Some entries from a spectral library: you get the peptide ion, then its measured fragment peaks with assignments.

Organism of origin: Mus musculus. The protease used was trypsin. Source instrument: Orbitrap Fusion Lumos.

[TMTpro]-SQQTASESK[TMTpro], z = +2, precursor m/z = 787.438
173.149 66
175.118 100
230.170 578
232.176 109
305.214 383 tag ion
323.224 69
364.251 84 a1
388.287 67
392.246 414 b1
451.319 343 y1
465.251 285
492.309 66 a2
502.293 95 b2-H2O
520.304 316 b2
537.331 67
538.351 365 y2
620.367 171 a3
648.362 395 b3
667.394 133 y3
721.413 92 a4
731.401 70 b4-H2O
749.410 366 b4
754.425 342 y4
792.453 74 a5
802.435 72 b5-H2O
820.447 244 b5
825.462 216 y5
907.478 184 b6
926.509 249 y6
1018.508 99 b7-H2O
1036.521 213 b7
1054.568 126 y7
1123.550 124 b8
1182.626 67 y8
1269.657 87
1344.704 106
1399.723 427
1413.728 434
1416.737 292
1417.741 999
Est. probability: 99%

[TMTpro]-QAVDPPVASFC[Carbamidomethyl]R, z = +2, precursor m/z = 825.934
110.071 37
136.075 17
158.092 18 y1-NH3
169.133 19 internal PV-CO
175.118 63 y1
195.112 16 internal PP
197.128 17 internal PV
230.170 76
268.165 19 internal PVA
294.180 45 internal PPV
305.214 74 tag ion
318.122 30 y2-NH3
323.224 30
335.149 17 y2
365.217 58 internal PPVA
388.287 20
405.277 28 a1
433.272 104 b1
451.319 48
452.249 30 internal PPVAS
465.190 16 y3-NH3
504.309 49 b2
548.371 17
571.323 19
578.308 16
599.317 17 internal PPVASF
603.377 32 b3
718.404 152 b4
776.374 27
777.359 26
819.379 18 y7-NH3
836.406 18 y7
842.449 31
873.426 35
915.448 66 y8-H2O
916.432 129 y8-NH3
933.458 999 y8
1492.730 33
1495.740 30
1649.851 31
Est. probability: 99%